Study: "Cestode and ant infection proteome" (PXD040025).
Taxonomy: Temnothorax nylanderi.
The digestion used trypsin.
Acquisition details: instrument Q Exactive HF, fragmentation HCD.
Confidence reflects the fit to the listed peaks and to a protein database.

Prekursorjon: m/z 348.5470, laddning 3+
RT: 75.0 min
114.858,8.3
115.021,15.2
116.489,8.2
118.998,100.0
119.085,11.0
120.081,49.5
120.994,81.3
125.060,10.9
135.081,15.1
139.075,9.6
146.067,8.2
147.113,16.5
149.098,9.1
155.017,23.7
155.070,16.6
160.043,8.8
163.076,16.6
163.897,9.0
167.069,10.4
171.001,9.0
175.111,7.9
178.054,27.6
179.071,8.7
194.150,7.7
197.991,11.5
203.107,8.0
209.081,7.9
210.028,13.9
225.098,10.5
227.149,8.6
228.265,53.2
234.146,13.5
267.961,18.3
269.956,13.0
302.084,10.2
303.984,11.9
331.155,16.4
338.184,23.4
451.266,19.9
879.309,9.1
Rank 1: SHLLVFLSK
Confidence in the match: 95%
Modified residues: none
Chemical formula: C50H82N12O12
Precursor error: +1.6 ppm
Matched intensity: 18%
Cleavages seen: 5 of 8
Stretches of unproven order: S1-H2, V5-L7
Identified fragments:
114.858,8.3 ?
115.021,15.2 ?
116.489,8.2 ?
118.998,100.0 ?
119.085,11.0 ?
120.081,49.5 imm F
120.994,81.3 ?
125.060,10.9 ?
135.081,15.1 ?
139.075,9.6 ?
146.067,8.2 ?
147.113,16.5 y(1)
149.098,9.1 ?
155.017,23.7 ?
155.070,16.6 ?
160.043,8.8 ?
163.076,16.6 ?
163.897,9.0 ?
167.069,10.4 ?
171.001,9.0 ?
175.111,7.9 ?
178.054,27.6 ?
179.071,8.7 ?
194.150,7.7 ?
197.991,11.5 ?
203.107,8.0 ?
209.081,7.9 ?
210.028,13.9 ?
225.098,10.5 b(2)
227.149,8.6 ?
228.265,53.2 ?
234.146,13.5 y(2)
267.961,18.3 ?
269.956,13.0 ?
302.084,10.2 ?
303.984,11.9 ?
331.155,16.4 ?
338.184,23.4 b(3)
451.266,19.9 b(4)
879.309,9.1 ?